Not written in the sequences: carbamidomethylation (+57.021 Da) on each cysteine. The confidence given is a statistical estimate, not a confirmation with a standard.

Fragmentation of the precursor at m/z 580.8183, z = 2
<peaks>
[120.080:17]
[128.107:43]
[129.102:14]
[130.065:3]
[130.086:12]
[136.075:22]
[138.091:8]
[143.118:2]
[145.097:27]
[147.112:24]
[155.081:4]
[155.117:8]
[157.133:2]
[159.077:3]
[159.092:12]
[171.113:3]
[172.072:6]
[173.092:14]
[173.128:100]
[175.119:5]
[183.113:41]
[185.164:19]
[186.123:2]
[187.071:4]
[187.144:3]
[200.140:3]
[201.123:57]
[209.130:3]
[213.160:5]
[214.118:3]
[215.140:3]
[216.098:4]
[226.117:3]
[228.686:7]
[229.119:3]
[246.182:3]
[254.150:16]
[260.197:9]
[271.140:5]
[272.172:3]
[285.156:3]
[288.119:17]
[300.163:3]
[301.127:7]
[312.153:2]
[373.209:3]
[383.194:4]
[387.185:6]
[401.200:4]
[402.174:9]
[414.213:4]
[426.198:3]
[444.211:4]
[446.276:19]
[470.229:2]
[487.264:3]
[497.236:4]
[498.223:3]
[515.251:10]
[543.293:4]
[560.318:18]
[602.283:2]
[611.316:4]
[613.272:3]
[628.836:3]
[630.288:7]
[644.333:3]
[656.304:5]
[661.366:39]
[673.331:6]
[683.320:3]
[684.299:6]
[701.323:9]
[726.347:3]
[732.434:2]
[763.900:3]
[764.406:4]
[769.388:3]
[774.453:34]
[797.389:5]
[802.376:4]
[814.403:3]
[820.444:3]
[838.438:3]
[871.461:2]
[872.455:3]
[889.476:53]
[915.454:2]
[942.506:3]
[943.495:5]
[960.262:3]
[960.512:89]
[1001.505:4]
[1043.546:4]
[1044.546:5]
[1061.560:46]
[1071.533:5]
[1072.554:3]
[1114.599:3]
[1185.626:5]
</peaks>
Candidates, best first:
1. VTADLTNWLK, probability 99%
Mods: none | Chemical formula: C53H85N13O16 | Calculated monoisotopic mass: 1159.6237 Da | Explained intensity: 70% | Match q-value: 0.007 | Observed mass: 1159.622 Da
Matched peaks: y_1-H2O at 129.102, y_1-NH3 at 130.086, int TA-CO at 145.097, y_1 at 147.112, int TA-H2O at 155.081, int AD-CO at 159.077, imm(W) at 159.092, int TA at 173.092, a_2 at 173.128, b_2-H2O at 183.113, int AD at 187.071, int LT-CO at 187.144, b_2 at 201.123, int LT at 215.140, int TN at 216.098, int DL at 229.119, b_3-H2O at 254.150, y_2 at 260.197, int TAD at 288.119, int NW at 301.127, b_4 at 387.185, int TADL at 401.200, int TNW at 402.174, int NWL at 414.213, int DLTN at 444.211, y_3 at 446.276, y_4-NH3 at 543.293, y_4 at 560.318, y_5-NH3 at 644.333, y_5 at 661.366, y_6 at 774.453, y_7-H2O at 871.461, y_7-NH3 at 872.455, y_7 at 889.476, y_8-H2O at 942.506, y_8-NH3 at 943.495, y_8 at 960.512, y_9-H2O at 1043.546, y_9-H2O 13C at 1044.546, y_9 at 1061.560

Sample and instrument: The protease here was trypsin. These are HCD spectra acquired on Q Exactive HF.